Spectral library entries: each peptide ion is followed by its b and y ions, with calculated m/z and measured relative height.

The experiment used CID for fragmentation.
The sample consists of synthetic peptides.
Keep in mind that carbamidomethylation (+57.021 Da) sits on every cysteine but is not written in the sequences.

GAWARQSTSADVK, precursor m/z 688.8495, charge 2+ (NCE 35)
246.18	273	y2
315.15	17	b3
354.18	3	y7++
361.21	31	y3
379.19	4	b7++
386.18	17	b4
418.21	1	y8++
429.71	7	b8++
432.25	29	y4
473.23	15	b9++
496.26	8	y9++
508.75	7	b10++
519.28	59	y5
531.78	6	y10++
542.28	55	b5
566.26	60	b11++
615.80	30	b12++
620.33	23	y6
624.82	84	y11++
660.34	22	y12++
670.34	163	b6
707.36	28	y7
757.37	36	b7
835.42	24	y8
858.42	67	b8
945.45	40	b9
991.52	9	y9
1016.49	77	b10
1062.55	14	y10
1131.52	999	b11
1230.59	205	b12
1248.63	19	y11

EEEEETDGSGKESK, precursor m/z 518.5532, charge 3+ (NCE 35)
147.11	6	y1
234.14	93	y2
246.14	2	y4++
259.09	213	b2
274.66	66	y5++
318.17	63	y6++
346.68	146	y7++
363.19	11	y3
388.14	87	b3
404.20	325	y8++
454.72	999	y9++
519.24	104	y10++
548.30	84	y5
583.76	585	y11++
596.24	17	b11++
635.34	42	y6
648.28	419	y12++
660.76	128	b12++
692.36	50	y7
712.80	65	y13++
747.27	65	b6
807.38	46	y8
862.29	8	b7
908.43	4	y9
1006.35	7	b9

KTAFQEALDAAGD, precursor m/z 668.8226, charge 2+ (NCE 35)
191.07	37	y2
230.15	15	b2
262.10	176	y3
301.19	32	b3
333.14	130	y4
353.18	6	b6++
445.24	9	b8++
448.17	636	y5
448.26	636	b4
502.76	98	b9++
538.27	714	b10++
561.25	256	y6
573.79	993	b11++
576.31	295	b5
602.30	738	b12++
632.29	227	y7
705.36	290	b6
761.33	310	y8
776.39	339	b7
889.39	999	y9
889.48	999	b8
1004.50	346	b9
1036.46	73	y10
1075.54	725	b10
1107.50	39	y11
1146.58	405	b11
1203.60	18	b12

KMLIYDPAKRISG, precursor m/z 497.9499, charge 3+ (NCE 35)
163.07	3	y2
187.12	1	b3++
260.14	8	b2
276.16	2	y3
280.68	4	y5++
316.20	6	y6++
325.19	1	b5++
364.72	875	y7++
373.23	7	b3
422.24	14	y8++
431.23	2	b7++
432.26	23	y4
466.75	4	b8++
486.31	31	b4
503.77	28	y9++
530.80	1	b9++
560.31	171	y10++
560.35	171	y5
608.85	4	b10++
616.85	302	y11++
631.39	44	y6
649.37	7	b5
665.39	3	b11++
682.37	999	y12++
708.91	3	b12++
728.44	59	y7
764.40	247	b6
843.47	10	y8
861.45	1	b7
932.49	3	b8
1006.53	13	y9
1119.62	3	y10
1232.70	1	y11

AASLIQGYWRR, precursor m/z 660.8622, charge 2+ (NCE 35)
230.11	162	b3
331.22	11	y2
343.20	233	b4
369.20	47	y5++
433.23	124	y6++
456.28	275	b5
489.77	178	y7++
517.30	120	y3
546.31	310	y8++
573.81	65	b10++
584.34	57	b6
589.83	418	y9++
625.34	115	y10++
641.36	96	b7
680.36	85	y4
737.38	208	y5
804.43	105	b8
865.44	121	y6
978.53	999	y7
990.50	12	b9
1091.61	31	y8
1146.61	847	b10

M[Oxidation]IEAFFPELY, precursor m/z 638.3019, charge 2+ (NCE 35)
182.08	39	y1
261.13	12	b2
295.17	134	y2
390.17	33	b3
424.21	16	y3
461.21	39	b4
521.26	999	y4
608.27	684	b5
668.33	733	y5
755.34	999	b6
815.40	23	y6
852.40	15	b7
886.43	26	y7
981.44	395	b8
1015.48	7	y8
1094.52	365	b9